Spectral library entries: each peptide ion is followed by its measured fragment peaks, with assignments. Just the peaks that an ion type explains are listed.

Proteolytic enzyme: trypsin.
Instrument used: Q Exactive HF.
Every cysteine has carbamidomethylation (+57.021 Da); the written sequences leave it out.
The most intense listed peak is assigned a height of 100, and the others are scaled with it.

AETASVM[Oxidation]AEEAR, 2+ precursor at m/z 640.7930
102.05,11%(E immonium) 159.11,15%(internal-SV-28)
173.09,98%(a2) 175.12,20%(y1)
187.11,9%(internal-SV) 201.09,100%(b2)
246.16,24%(y2) 258.14,9%(internal-ASV)
284.12,42%(b3-18) 375.20,14%(y3)
504.24,12%(y4) 575.28,47%(y5)
658.31,51%(y6-64) 722.31,62%(y6)
757.38,32%(y7-64) 821.38,14%(y7)
844.42,82%(y8-64) 908.40,49%(y8)
915.44,41%(y9-64) 979.44,16%(y9)
1016.50,19%(y10-64)
Estimated probability: 99%

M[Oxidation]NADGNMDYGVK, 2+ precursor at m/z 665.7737
129.10,78%(y1-18) 130.09,20%(y1-17)
136.08,41%(Y immonium) 147.11,93%(y1)
198.09,23%(b2-64) 245.06,38%(b2-17)
262.08,100%(b2) 269.12,13%(b3-64)
303.20,48%(y3) 333.12,17%(b3)
466.26,94%(y4) 581.29,19%(y5)
883.39,45%(y8) 998.42,62%(y9)
1069.45,20%(y10)
Estimated probability: 99%

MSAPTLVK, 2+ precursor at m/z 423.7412
70.07,13%(P immonium) 72.08,10%(V immonium)
74.06,3%(T immonium) 84.08,7%(K-17 immonium)
86.10,18%(L/I immonium) 104.05,100%(M immonium)
129.10,9%(y1-18) 130.09,7%(y1-17)
147.11,14%(y1) 171.11,2%(internal-PT-28)
181.10,8%(internal-PT-18) 191.08,21%(a2)
199.11,8%(internal-PT) 201.07,15%(b2-18)
215.14,2%(internal-TL) 219.08,9%(b2)
246.18,11%(y2) 270.15,3%(internal-APT)
272.11,10%(b3-18) 279.19,10%(y5^2)
294.18,12%(internal-PTL-18) 312.19,15%(internal-PTL)
357.18,3%(internal-SAPT) 359.26,7%(y3)
411.26,8%(internal-PTLV) 460.31,5%(y4)
539.35,2%(y5-18) 557.37,23%(y5)
628.40,9%(y6) 715.43,14%(y7)
Estimated probability: 99%

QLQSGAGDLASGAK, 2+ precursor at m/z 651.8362
101.07,86%(a1) 129.07,20%(internal-GA)
129.10,41%(y1-18) 130.09,15%(y1-17)
147.11,32%(y1) 198.09,11%(internal-QS-18)
214.15,100%(a2) 216.10,6%(internal-QS)
218.15,14%(y2) 224.14,51%(b2-18)
225.12,38%(b2-17) 242.15,47%(b2)
275.17,28%(y3) 352.20,19%(b3-18)
353.18,34%(b3-17) 362.20,62%(y4)
433.24,38%(y5) 522.26,20%(y12-18^2)
546.32,45%(y6) 642.83,33%(prec-18^2)
661.35,7%(y7) 718.37,56%(y8)
739.34,12%(b8-18) 789.41,27%(y9)
846.43,43%(y10) 933.46,77%(y11)
1044.50,39%(y12-17) 1061.53,16%(y12)
Estimated probability: 99%

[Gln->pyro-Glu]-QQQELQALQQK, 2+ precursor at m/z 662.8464
101.07,64%(Q immonium) 129.10,68%(y1-18)
147.11,28%(y1) 240.10,100%(b2)
257.16,26%(y2-18) 258.14,37%(y2-17)
275.17,38%(y2) 313.19,37%(internal-LQA)
351.13,25%(b3-17) 368.15,99%(b3)
385.22,51%(y3-18) 386.20,49%(y3-17)
403.23,23%(y3) 480.17,25%(b4-17)
497.20,88%(b4) 516.32,35%(y4)
587.35,57%(y5) 698.38,34%(y6-17)
715.41,38%(y6) 828.50,38%(y7)
Estimated probability: 99%